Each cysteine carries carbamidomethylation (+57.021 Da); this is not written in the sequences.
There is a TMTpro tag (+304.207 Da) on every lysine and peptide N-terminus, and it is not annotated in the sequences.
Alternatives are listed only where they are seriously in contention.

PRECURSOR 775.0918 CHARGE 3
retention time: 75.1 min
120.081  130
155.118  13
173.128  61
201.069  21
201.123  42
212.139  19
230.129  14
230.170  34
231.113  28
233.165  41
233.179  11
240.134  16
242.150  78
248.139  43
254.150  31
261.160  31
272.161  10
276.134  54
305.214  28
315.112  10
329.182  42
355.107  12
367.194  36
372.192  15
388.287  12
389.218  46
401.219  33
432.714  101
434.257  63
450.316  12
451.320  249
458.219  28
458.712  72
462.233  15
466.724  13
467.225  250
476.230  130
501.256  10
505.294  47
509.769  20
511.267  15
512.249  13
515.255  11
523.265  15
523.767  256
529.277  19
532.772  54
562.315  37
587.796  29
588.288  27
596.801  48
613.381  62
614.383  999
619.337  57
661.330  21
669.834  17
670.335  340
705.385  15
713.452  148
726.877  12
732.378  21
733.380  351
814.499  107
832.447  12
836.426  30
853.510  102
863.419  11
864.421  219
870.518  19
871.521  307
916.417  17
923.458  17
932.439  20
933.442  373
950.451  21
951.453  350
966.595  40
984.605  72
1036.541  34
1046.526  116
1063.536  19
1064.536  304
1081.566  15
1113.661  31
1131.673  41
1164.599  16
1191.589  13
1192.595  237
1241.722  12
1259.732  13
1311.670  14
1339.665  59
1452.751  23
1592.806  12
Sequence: EAGGNMSIQFLGTVYK
Estimated probability: 0.99
Mods: only the fixed ones; Molecular formula: C92[13C]14H169N21[15N]4O30S; Calculated monoisotopic mass: 2322.2539 Da; Precursor mass error: -0.1 ppm; Explained intensity: 72%; Bond coverage: 15 of 15; Protein: Propionyl-CoA carboxylase alpha chain, mitochondrial (Pcca, Q91ZA3); Protein positions: 616-631; Residues whose order the peaks leave open: none
Peaks accounted for: immonium F (120.081), int(SI-CO) (173.128), int(SI) (201.123), int(FL-CO) (233.165), int(IQ) (242.150), int(QF-CO) (248.139), int(LGT-H2O) (254.150), int(FL) (261.160), int(LGT) (272.161), int(QF) (276.134), whole tag (305.214), int(SIQ) (329.182), int(IQF) (389.218), b1 (434.257), y1 (451.320), b2 (505.294), b3 (562.315), y2 (614.383), b4 (619.337), a5 (705.385), y3 (713.452), b5 (733.380), y4 (814.499), a6 (836.426), y5-H2O (853.510), b6 (864.421), y5 (871.521), a7 (923.458), b7-H2O (933.442), b7 (951.453), y6-H2O (966.595), y6 (984.605), a8 (1036.541), b8-H2O (1046.526), b8 (1064.536), y7-H2O (1113.661), y7 (1131.673), a9 (1164.599), b9 (1192.595), y8-H2O (1241.722), y8 (1259.732), a10 (1311.670), b10 (1339.665), b11 (1452.751), b13-H2O (1592.806)

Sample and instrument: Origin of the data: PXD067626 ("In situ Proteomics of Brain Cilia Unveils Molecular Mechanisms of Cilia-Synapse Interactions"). Species sampled: Mus musculus. Streptavidin bead enrichment of biotinylated proteins, on-bead trypsin digestion, TMTpro labelling, pooling, high-pH reversed-phase fractionation (6 or 12 fractions); nanoLC on Accucore C18 with FAIMS on Orbitrap Exploris 480 or Ascend, HCD MS2. Sample details: extract: streptavidin-enriched biotinylated proteins; fraction: fraction 9. The digestion used trypsin. Fragmentation: HCD.